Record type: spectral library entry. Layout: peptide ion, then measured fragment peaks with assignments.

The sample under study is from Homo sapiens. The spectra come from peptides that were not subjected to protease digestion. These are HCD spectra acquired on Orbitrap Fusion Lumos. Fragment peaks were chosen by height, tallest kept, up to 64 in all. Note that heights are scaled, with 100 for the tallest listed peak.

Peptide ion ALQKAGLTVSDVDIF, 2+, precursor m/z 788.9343
112.051 15
120.081 24 immonium F
129.102 20
136.062 17
136.076 12
152.057 25
157.133 27 a2
166.087 13 y1
171.076 8
173.128 7 int(TV-CO)
178.218 10
185.129 14 b2
187.108 16 int(VS)
199.181 13
201.123 36 int(TV)
203.066 12 int(SD)
215.103 14 int(DV)
215.139 9 int(LT)
227.175 13
229.118 20 int(DI)
242.149 9 int(LQ)
243.109 8
279.170 23 y2
302.134 13 int(VSD)
312.049 10
313.188 15 b3
315.145 9
325.187 7
330.129 13 int(DVD)
343.198 12 int(AGLT)
417.161 43 int(SDVD)
432.769 9 b9-H2O^2+
446.240 13
458.240 16
512.320 14 b5
516.230 8
529.276 13
530.246 7
533.724 11
533.798 14 b11-H2O^2+
542.803 20 b11^2+
569.240 9
569.341 8 b6
570.361 11
617.276 8
650.352 7
657.334 9
682.424 31 b7
710.300 7
765.466 14 b8-H2O
772.418 8
783.472 25 b8
858.419 10
864.530 20 b9-H2O
882.544 34 b9
900.475 11
969.575 9 b10
983.413 9
986.517 19
1066.586 8 b11-H2O
1084.600 48 b11
1097.545 7
1114.578 18
1298.695 100 b13
Confidence in the match: 99%

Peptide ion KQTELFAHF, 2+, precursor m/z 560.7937
110.071 55 immonium H
120.081 28 immonium F
123.117 18
129.102 65
136.076 37
141.102 17
166.086 20 y1
169.097 10
178.215 11
185.165 13
199.181 38
202.107 14
213.160 11
216.123 53
227.175 22
235.144 10
239.150 12 b2-H2O
240.135 20 b2-NH3
249.160 26
303.145 48 y2
319.140 39
346.150 55
360.166 54
374.182 16 y3
380.193 15
412.252 13
422.222 51
478.253 16 b8^2+
487.259 13
515.636 23
515.971 17
525.337 10
536.968 43
537.303 39
537.636 20
542.364 39
551.787 11 prec-H2O^2+
552.281 27 prec-NH3^2+
582.832 13
614.827 11
634.339 10 y5
639.373 12
671.369 22
678.359 14
695.913 10
710.245 13
724.423 78
727.914 15
746.384 22
747.397 14 b6
756.422 100
772.954 12
801.416 11 b7-NH3
804.952 14
818.442 45 b7
823.334 13
830.369 18
843.437 40
864.426 52 y7
894.367 48
974.472 10 y8-H2O
975.463 18 y8-NH3
992.483 22 y8
1007.451 12
Confidence in the match: 99%

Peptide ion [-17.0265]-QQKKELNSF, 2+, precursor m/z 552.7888
110.071 8
120.081 36 immonium F
129.102 55
136.076 44
166.086 37 y1
171.077 16
178.218 12
181.097 14
182.081 10
187.108 8
187.145 14
202.082 15 int(NS)
207.112 7
215.139 15 int(EL-CO)
228.134 19 int(LN)
235.108 11 y2-H2O
240.098 12 b2
243.134 12 int(EL)
253.118 52 y2
268.129 9
275.103 12
286.140 8
292.129 48
321.156 35
345.224 7
354.214 11
371.240 26
383.193 67
389.251 100
404.222 11
418.220 16 b7-NH3^2+
421.171 13
426.733 11 b7^2+
438.200 11
439.229 8
447.739 12
456.253 17
461.244 10 b8-H2O^2+
461.736 22 b8-NH3^2+
462.238 24 y4-H2O
470.248 34 b8^2+
479.256 19
496.287 10 b4
508.289 39
521.274 12
529.784 13
535.270 18
543.784 41 prec-H2O^2+
544.278 68 prec-NH3^2+
548.555 11
548.805 11
625.333 16 b5
694.367 9
722.348 8
737.383 18 y6
738.419 34 b6
809.385 9
835.435 17 b7-NH3
852.459 30 b7
865.480 9 y7
878.443 10
922.477 10
939.492 10 b8
957.498 8
Confidence in the match: 99%

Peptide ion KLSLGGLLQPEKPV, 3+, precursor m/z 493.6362
110.071 7
118.086 4 y1
120.081 16
129.066 4
129.102 48
130.065 4
132.102 8
133.065 21
136.076 10
157.134 8
166.086 4
171.112 3 int(LG)
173.128 9 int(LS-CO)
184.073 4
185.128 4
185.164 6
187.107 6
199.108 8 int(PE-CO)
199.180 5
201.123 5 int(LS)
215.139 26 y2
227.102 27 int(PE)
228.134 5 int(LGG)
229.118 9
240.134 16 int(EK-H2O)
242.150 12 int(LQ)
258.144 6 int(EK)
262.165 4
285.168 25 y5^2+
286.140 3
297.133 4
321.221 5
336.636 11
337.187 3 int(PEK-H2O)
340.192 12 y6-H2O^2+
343.233 15 y3
355.197 41 int(PEK)
399.222 9
410.239 5
413.217 5
428.250 10
454.264 4 y4-H2O
461.704 5
465.244 3
472.277 4 y4
498.291 8
538.336 3 b6-H2O
541.335 4
556.345 24 b6
569.329 70 y5
641.436 13 a7
651.419 6 b7-H2O
669.430 100 b7
679.377 7 y6-H2O
680.361 24 y6-NH3
743.408 4
749.422 4
754.517 7 a8
764.505 4 b8-H2O
782.514 41 b8
785.517 4
799.540 3
802.466 7
910.573 6 b9
Confidence in the match: 99%